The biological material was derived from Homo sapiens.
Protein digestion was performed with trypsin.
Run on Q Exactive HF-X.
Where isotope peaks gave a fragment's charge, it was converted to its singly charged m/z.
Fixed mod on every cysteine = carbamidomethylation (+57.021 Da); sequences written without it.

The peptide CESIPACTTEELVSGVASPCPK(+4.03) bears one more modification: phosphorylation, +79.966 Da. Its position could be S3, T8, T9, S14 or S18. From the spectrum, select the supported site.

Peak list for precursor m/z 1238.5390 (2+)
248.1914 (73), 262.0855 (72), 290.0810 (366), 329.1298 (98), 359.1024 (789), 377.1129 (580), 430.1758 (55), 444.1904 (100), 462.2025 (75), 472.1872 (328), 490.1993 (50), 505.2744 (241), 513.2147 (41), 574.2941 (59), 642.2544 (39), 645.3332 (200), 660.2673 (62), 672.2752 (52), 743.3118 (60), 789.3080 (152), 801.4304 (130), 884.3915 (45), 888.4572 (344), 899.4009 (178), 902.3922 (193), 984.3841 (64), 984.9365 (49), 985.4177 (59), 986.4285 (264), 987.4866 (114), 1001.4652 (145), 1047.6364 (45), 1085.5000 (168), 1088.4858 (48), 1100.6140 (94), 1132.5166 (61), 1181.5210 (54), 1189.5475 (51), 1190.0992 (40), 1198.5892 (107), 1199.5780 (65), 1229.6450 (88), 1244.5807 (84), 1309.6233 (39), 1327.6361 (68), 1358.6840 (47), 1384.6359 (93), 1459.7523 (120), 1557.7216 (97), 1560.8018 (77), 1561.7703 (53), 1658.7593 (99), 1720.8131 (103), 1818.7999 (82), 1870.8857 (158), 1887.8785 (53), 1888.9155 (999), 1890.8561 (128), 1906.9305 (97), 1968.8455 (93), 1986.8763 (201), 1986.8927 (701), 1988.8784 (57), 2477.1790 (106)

The modification lies on S18, hence CESIPACTTEELVSGVAS(+79.97)PCPK(+4.03). Localization to S18 is in line with y(5) at 672.2752, y(6) at 743.3118 and y(8) at 899.4009; localization to S14 is not. Putting the modification on S18 matches y(8) at 899.4009, y(9) at 986.4285 and y(11) at 1198.5892; putting it on T9 does not. On the basis of y(8) at 899.4009, y(9) at 986.4285 and y(11) at 1198.5892, the site that fits is S18, not T8.

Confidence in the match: 99%
Peak annotations:
- y(2) +PK(+4.03), 248.1914
- y(4) +PC, 505.2744
- y(5) +S(+79.97), 672.2752
- y(6) +A, 743.3118
- y(8) +GV, 899.4009
- y(9) +S, 986.4285
- y(10) +V, 1085.5000
- y(11) +L, 1198.5892
- y(12) +E, 1327.6361
- y(14) +TE, 1557.7216
- y(15) +T, 1658.7593
- y(16) +C, 1818.7999
- y(18) +PA, 1986.8927
- b(2) +CE, 290.0810
- b(3) +S, 377.1129
- b(4) +I, 490.1993
- y(5)-H3PO4, 574.2941
- y(6)-H3PO4, 645.3332
- y(8)-H3PO4, 801.4304
- y(9)-H3PO4, 888.4572
- y(11)-H3PO4, 1100.6140
- y(12)-H3PO4, 1229.6450
- y(12)-H2O, 1309.6233
- y(13)-H3PO4, 1358.6840
- y(14)-H3PO4, 1459.7523
- y(15)-H3PO4, 1560.8018
- y(16)-H3PO4, 1720.8131
- y(18)-H3PO4, 1888.9155
- y(18)-H2O^2, 984.9365
- b(3)-H2O, 359.1024
- b(4)-H2O, 472.1872
- a(2), 262.0855
- a(4), 462.2025
- parent-H3PO4^2, 1189.5475
- internal-PAC, 329.1298
- internal-PACT, 430.1758
- internal-PACTTE, 660.2673